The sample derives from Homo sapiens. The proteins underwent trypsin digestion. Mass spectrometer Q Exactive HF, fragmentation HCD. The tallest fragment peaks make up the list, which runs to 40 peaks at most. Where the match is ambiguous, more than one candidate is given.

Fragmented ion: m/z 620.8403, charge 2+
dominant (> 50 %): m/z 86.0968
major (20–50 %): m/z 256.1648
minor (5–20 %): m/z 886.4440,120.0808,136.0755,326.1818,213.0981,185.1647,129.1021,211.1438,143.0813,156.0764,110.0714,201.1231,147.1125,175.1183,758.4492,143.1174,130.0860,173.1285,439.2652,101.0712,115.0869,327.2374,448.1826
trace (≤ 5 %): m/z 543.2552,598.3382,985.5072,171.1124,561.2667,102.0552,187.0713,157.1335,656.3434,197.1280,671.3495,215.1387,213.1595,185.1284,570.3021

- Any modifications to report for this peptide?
  No.

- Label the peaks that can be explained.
  86.0968 (imm(L/I)), 256.1648 (b3), 886.4440 (y9), 326.1818 (y3), 213.0981 (y2), 185.1647 (internal LV-CO), 143.0813 (b2), 156.0764 (y1), 110.0714 (imm(H)), 143.1174 (internal IG-CO), 439.2652 (y4), 115.0869 (a2), 985.5072 (y10), 171.1124 (internal IG), 157.1335 (internal AL-CO), 671.3495 (y6), 213.1595 (internal LV), 185.1284 (internal AL), 570.3021 (y5)

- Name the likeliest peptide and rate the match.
  * AALVGGTTMIIGH - 99%

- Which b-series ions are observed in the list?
  b2 and b3.

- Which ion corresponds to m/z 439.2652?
  m/z 439.2652 is assigned as y4, that is, the last 4 residues (IIGH), charge 1+.

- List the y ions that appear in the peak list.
  y1, y2, y3, y4, y5, y6, y9 and y10.